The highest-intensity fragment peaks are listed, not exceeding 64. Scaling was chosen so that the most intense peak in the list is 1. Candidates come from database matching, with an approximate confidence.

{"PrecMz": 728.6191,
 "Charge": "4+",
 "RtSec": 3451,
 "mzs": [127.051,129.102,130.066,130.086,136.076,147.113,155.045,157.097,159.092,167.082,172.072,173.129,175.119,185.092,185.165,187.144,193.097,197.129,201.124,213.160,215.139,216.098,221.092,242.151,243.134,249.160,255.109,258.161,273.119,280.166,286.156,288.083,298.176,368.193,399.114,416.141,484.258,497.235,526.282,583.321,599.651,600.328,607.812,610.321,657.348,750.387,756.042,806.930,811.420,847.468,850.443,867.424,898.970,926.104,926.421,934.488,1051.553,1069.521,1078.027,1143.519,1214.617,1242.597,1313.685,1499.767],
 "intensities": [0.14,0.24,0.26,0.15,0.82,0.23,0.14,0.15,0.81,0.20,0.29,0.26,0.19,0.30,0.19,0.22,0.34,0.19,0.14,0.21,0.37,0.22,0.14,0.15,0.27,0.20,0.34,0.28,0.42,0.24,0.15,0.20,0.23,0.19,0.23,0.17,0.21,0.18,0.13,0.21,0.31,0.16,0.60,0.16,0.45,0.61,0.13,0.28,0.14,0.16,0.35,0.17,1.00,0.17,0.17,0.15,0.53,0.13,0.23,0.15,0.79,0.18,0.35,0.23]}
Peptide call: GNTIEIQGDDAPSLWVYGFSDRVGSVK picked at isotope +1, firm
PTMs: none
Chemical formula: C129H196N34O43
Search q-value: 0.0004
Order taken from the database: G1-N2, I4-Q7, G8-D10, G18-F19, S20-V26
Assigned peaks: 147.113 y1 | 847.468 y8 | 1051.553 y10 | 526.282 y10^2 | 1214.617 y11 | 607.812 y11^2 | 1313.685 y12 | 657.348 y12^2 | 1499.767 y13 | 750.387 y13^2 | 806.930 y14^2 | 850.443 y15^2 | 898.970 y16^2 | 599.651 y16^3 | 934.488 y17^2 | 1078.027 y20^2 | 172.072 b2 | 273.119 b3 | 129.102 y1-18 | 130.086 y1-17 | 1069.521 y20-17^2 | 155.045 b2-17 | 255.109 b3-18 | 368.193 b4-18 | 497.235 b5-18 | 610.321 b6-18 | 157.097 internal-VG | 167.082 internal-PS-18 | 173.129 internal-SL-28 | 185.092 internal-PS | 187.144 internal-TI-28 | 193.097 internal-YG-28 | 197.129 internal-TI-18 | 201.124 internal-SL | 215.139 internal-TI | 216.098 internal-NT | 221.092 internal-YG | 242.151 internal-IQ | 243.134 internal-IE | 258.161 internal-WV-28 | 280.166 internal-PSL-18 | 286.156 internal-WV | 288.083 internal-GDD | 298.176 internal-PSL | 416.141 internal-QGDD | 484.258 internal-PSLW | 583.321 internal-PSLWV | 136.076 imm Y | 159.092 imm W

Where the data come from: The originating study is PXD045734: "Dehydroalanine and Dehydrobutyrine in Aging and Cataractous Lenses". Taxonomy: Homo sapiens. Recorded for this sample: material: lens fiber cells; extract: urea-insoluble fraction; lens region: inner nucleus. Protease for the digest: trypsin. For these measurements the instrument was Q Exactive and fragmentation was done by HCD.